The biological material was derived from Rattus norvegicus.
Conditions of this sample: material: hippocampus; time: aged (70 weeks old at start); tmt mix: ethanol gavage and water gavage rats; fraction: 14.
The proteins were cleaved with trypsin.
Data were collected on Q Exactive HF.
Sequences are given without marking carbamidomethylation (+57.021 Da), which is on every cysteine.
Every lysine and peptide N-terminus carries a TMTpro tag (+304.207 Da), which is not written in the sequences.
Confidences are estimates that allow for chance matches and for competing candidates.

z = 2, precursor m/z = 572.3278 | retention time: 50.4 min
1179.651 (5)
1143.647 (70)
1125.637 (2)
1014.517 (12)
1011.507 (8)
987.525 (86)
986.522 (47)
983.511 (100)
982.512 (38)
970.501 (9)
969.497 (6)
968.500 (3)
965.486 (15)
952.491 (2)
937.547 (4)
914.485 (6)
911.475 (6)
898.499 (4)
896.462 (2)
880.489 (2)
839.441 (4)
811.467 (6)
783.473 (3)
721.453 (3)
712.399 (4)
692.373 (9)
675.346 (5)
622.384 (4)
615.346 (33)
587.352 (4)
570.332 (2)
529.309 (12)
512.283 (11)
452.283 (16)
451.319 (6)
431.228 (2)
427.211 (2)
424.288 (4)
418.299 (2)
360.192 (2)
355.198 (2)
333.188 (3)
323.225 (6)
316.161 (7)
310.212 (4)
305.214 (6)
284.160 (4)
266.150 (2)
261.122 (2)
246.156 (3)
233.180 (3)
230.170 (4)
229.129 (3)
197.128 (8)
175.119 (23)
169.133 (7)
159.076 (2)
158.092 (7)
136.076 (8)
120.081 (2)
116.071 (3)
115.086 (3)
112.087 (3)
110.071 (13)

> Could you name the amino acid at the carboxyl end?
Residue: arginine (R).

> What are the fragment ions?
112.087  imm(R-17)
120.081  imm(F)
136.076  imm(Y)
158.092  y1-17
175.119  y1
229.129  y2-17
246.156  y2
266.150  int. PVS-18
284.160  int. PVS
305.214  tag ion
316.161  y3-17
333.188  y3
355.198  int. PVSA
360.192  int. YPV
424.288  a1
452.283  b1
512.283  y5-17
529.309  y5
587.352  a2
615.346  b2
675.346  y6-17
692.373  y6
712.399  b3
783.473  a4
811.467  b4
880.489  b5-18
898.499  b5
1143.647  parent

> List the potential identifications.
FYPVSAR
ID confidence: 0.99
Alternative assignments: none close

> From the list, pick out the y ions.
y1, y2, y3, y5 and y6.

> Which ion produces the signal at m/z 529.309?
The ion y5 gives the peak at m/z 529.309; it corresponds to the last 5 residues (PVSAR), charge 1+.

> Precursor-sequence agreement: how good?
The deviation from the calculated m/z of 572.3277 is +0.1 ppm.